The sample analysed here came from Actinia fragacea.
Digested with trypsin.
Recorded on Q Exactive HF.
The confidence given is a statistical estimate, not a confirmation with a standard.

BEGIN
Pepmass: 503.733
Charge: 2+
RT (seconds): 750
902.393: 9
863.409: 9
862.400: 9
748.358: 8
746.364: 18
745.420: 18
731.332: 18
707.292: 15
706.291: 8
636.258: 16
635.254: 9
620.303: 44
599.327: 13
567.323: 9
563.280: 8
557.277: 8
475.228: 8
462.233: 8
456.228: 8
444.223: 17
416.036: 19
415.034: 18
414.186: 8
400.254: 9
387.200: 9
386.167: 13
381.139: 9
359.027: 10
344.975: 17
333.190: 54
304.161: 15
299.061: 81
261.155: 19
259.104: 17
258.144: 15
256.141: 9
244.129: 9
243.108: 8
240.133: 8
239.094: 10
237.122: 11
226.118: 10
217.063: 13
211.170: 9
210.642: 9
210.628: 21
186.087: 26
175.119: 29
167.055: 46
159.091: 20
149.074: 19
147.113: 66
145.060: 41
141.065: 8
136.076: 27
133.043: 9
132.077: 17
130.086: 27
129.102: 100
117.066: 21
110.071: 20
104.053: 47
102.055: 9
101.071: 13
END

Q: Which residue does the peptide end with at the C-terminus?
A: That is lysine (K).

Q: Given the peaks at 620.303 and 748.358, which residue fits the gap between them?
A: The observed gap, 128.055, agrees with the residue mass of glutamine (Q), 128.059.

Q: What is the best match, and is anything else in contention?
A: SGNQGTEWK
Match confidence: 0.99
Other contenders: none in contention

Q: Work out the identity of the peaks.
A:
101.071 imm Q
102.055 imm E
117.066 a2
129.102 y1-H2O
130.086 y1-NH3
145.060 b2
147.113 y1
159.091 imm W
259.104 b3
333.190 y2
444.223 y3-H2O
462.233 y3
563.280 y4
620.303 y5
731.332 y6-NH3
748.358 y6
862.400 y7
863.409 y7 iso1
902.393 y8-NH3

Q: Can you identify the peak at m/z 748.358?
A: The signal at m/z 748.358 is annotated y6: the last 6 residues (QGTEWK), charge 1+.

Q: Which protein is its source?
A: MAM and LDL-receptor class A domain-containing protein 2-like (LOC116297172, A0A6P8I808, Actinia tenebrosa), residues 1991 to 1999.

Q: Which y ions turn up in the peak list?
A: y1, y2, y3, y4, y5, y6 and y7.